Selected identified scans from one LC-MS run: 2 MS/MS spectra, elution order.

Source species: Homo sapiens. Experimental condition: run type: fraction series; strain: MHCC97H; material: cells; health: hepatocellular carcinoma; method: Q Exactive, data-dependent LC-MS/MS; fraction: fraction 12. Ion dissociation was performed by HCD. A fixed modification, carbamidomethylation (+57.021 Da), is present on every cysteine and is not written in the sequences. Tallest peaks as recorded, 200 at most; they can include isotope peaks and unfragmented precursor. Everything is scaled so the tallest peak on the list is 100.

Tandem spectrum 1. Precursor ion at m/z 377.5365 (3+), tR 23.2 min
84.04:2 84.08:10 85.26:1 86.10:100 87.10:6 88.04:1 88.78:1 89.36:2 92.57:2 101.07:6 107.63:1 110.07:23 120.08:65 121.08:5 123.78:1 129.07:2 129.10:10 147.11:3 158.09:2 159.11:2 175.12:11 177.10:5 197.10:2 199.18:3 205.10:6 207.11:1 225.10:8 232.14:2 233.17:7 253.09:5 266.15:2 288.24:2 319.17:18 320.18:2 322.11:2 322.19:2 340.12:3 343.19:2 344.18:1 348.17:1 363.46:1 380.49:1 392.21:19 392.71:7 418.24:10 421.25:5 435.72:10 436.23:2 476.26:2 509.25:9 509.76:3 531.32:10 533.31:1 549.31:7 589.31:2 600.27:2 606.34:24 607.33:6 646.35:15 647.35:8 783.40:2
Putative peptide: LFSHDLVSGR - 99%
Fragment matches:
y1 175.12
y2 232.14
y3 319.17
y4 418.24
y5 531.32
y6 646.35
y7 783.40
y7++ 392.21
y8++ 435.72
y9++ 509.25
b5 600.27
y1-NH3 158.09
a2 233.17
SH-CO internal 197.10
SH internal 225.10
HD internal 253.09
SHD-H2O internal 322.11
SHD internal 340.12
imm L/I 86.10
imm D 88.04
imm H 110.07
imm F 120.08
imm L/I 13C 87.10
imm F 13C 121.08
y3 13C 320.18
y7++ 13C 392.71
y8++ 13C 436.23
y9++ 13C 509.76
y6 13C 647.35

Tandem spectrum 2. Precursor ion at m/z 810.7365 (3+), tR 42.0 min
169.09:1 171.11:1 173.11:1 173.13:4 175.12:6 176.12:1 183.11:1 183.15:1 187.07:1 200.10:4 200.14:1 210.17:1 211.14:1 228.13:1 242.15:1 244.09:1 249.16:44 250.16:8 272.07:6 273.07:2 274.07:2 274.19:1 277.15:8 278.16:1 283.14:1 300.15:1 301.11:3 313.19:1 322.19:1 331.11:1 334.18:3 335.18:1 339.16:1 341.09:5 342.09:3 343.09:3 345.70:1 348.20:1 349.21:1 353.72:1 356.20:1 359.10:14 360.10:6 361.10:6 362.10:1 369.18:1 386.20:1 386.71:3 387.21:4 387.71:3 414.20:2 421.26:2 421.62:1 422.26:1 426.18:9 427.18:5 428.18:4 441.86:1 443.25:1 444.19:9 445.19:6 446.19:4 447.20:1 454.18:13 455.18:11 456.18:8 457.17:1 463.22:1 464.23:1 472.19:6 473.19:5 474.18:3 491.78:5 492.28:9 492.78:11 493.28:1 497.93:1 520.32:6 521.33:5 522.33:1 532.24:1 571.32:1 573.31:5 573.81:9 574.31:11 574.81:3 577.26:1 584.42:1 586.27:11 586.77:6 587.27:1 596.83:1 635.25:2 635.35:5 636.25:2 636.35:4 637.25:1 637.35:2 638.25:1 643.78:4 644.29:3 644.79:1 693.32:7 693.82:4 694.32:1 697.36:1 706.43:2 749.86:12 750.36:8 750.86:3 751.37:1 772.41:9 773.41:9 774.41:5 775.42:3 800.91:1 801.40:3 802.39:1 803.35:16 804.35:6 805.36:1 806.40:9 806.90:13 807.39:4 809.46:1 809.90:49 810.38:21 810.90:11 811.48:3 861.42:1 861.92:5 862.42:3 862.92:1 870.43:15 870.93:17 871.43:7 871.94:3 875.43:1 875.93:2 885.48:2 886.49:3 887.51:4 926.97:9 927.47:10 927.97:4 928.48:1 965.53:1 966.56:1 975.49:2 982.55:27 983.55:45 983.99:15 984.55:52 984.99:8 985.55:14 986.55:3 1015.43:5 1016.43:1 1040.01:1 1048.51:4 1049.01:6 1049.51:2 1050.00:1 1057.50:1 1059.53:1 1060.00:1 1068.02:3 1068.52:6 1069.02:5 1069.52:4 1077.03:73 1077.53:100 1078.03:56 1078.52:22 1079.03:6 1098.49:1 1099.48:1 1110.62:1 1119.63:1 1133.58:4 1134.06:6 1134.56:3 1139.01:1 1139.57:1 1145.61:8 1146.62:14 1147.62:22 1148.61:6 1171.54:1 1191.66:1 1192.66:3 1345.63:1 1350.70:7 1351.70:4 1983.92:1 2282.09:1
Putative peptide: YIGENLQLLVDRPDGTYCFR via the M+1 peak - 90%
Fragment matches:
y1 175.12
y2 322.19
y6 803.35
y8 1015.43
y9 1171.54
y9++ 586.27
y10++ 643.78
y11++ 693.32
y12++ 749.86
y13++ 806.40
y14++ 870.43
y15++ 926.97
y16++ 983.99
y17++ 1048.51
y18++ 1077.03
b2 277.15
b3 334.18
b4 463.22
b5 577.26
y14-H2O++ 861.42
y14-NH3++ 861.92
y16-NH3++ 975.49
y17-NH3++ 1040.01
y18-H2O++ 1068.02
y18-NH3++ 1068.52
a2 249.16
IGE internal 300.15
GEN internal 301.11
NLQ internal 356.20
y1 13C 176.12
a2 13C 250.16
b2 13C 278.16
b3 13C 335.18
y9++ 13C 586.77
y9++ 13C2 587.27
y10++ 13C 644.29
y11++ 13C 693.82
y11++ 13C2 694.32
y12++ 13C 750.36
y12++ 13C2 750.86
y6 13C 804.35
y13++ 13C 806.90
y14++ 13C 870.93
y14++ 13C2 871.43
y14++ 13C3 871.94
y15++ 13C 927.47
y15++ 13C2 927.97
y15++ 13C3 928.48
y8 13C 1016.43
y17++ 13C 1049.01
y17++ 13C2 1049.51
y18-NH3++ 13C 1069.02
y18-NH3++ 13C2 1069.52
y18++ 13C 1077.53
y18++ 13C2 1078.03
y18++ 13C3 1078.52